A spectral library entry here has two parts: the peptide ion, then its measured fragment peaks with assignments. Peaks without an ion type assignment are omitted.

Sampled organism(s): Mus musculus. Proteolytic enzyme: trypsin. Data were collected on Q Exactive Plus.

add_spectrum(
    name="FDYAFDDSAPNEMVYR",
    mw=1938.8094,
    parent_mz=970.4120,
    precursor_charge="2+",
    ms2=[(136.076, 81, "imm. Y"), (175.119, 17, "y1"), (191.118, 6, "int AF-CO"), (219.112, 5, "int AF"), (235.107, 20, "a2"), (263.102, 44, "b2"), (279.098, 7, "int DY"), (334.139, 6, "int AFD"), (338.180, 14, "y2"), (341.145, 5, "int PNE"), (350.134, 18, "int DYA"), (378.129, 5, "int FDD"), (426.165, 47, "b3"), (437.251, 7, "y3"), (449.164, 6, "int AFDD"), (469.205, 5, "a4"), (472.185, 8, "int PNEM"), (497.201, 17, "b4"), (568.291, 8, "y4"), (571.257, 5, "int PNEMV"), (811.376, 7, "y6"), (891.404, 5, "y7-NH3"), (908.426, 100, "y7"), (979.454, 30, "y8"), (1066.498, 55, "y9"), (1181.531, 40, "y10"), (1296.553, 60, "y11"), (1443.630, 57, "y12"), (1514.664, 16, "y13")]
)
ID confidence: near certain, 99%

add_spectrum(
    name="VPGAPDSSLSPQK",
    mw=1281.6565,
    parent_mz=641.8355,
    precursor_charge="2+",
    ms2=[(101.071, 31, "imm. Q"), (129.102, 77, "y1-H2O"), (130.086, 20, "y1-NH3"), (147.112, 21, "y1"), (169.133, 21, "a2"), (226.118, 91, "int PGA"), (297.191, 27, "a4"), (325.187, 18, "b4"), (372.224, 29, "y3"), (459.257, 14, "y4"), (479.746, 26, "y9^2"), (592.299, 76, "y12^2"), (633.319, 20, "p-NH3^2"), (958.480, 100, "y9"), (1086.536, 50, "y11")]
)
ID confidence: near certain, 99%

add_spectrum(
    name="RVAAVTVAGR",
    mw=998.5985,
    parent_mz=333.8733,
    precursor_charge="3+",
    ms2=[(72.081, 100, "imm. V"), (74.060, 26, "imm. T"), (101.071, 1, "int AG-CO"), (112.087, 5, "imm. R-NH3"), (120.081, 10, "b2-NH3^2"), (129.066, 1, "int AG"), (157.108, 3, "y1-H2O"), (158.092, 11, "y1-NH3"), (173.128, 21, "int VT-CO"), (175.119, 20, "y1"), (201.123, 5, "int VT"), (215.113, 7, "y2-NH3"), (232.140, 15, "y2"), (286.150, 8, "y3-NH3"), (290.680, 3, "b6-H2O^2"), (303.177, 66, "y3"), (327.214, 8, "b3"), (370.255, 23, "a4"), (381.223, 1, "b4-NH3"), (398.250, 59, "b4"), (402.245, 32, "y4"), (469.323, 25, "a5"), (497.318, 26, "b5"), (503.292, 26, "y5"), (570.370, 4, "a6"), (580.355, 16, "b6-H2O"), (598.364, 10, "b6")]
)
ID confidence: near certain, 99%

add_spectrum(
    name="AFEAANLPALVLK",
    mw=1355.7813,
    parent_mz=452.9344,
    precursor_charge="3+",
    ms2=[(120.081, 100, "imm. F"), (129.102, 28, "y1-H2O"), (130.087, 9, "y1-NH3"), (147.113, 14, "y1"), (191.117, 36, "a2"), (219.112, 33, "b2"), (260.197, 21, "y2"), (282.181, 55, "int LPA"), (320.722, 41, "y6^2"), (348.155, 23, "b3"), (381.250, 35, "int PALV"), (543.388, 10, "y5"), (640.438, 79, "y6")]
)
ID confidence: near certain, 99%

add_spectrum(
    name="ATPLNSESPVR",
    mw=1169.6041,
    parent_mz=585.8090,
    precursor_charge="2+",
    ms2=[(84.045, 11, "imm. E-H2O"), (86.097, 44, "imm. L/I"), (102.055, 15, "imm. E"), (145.097, 19, "a2"), (173.092, 15, "b2"), (175.119, 34, "y1"), (183.149, 71, "int PL-CO"), (197.127, 4, "int PV"), (211.144, 34, "int PL"), (217.081, 4, "int SE"), (325.186, 10, "int PLN"), (371.238, 4, "y3"), (458.273, 24, "y4"), (491.252, 10, "y9-NH3^2"), (499.766, 56, "y9^2"), (674.346, 33, "y6"), (771.360, 5, "y7-NH3"), (788.389, 100, "y7"), (901.473, 30, "y8"), (998.526, 38, "y9")]
)
ID confidence: near certain, 99%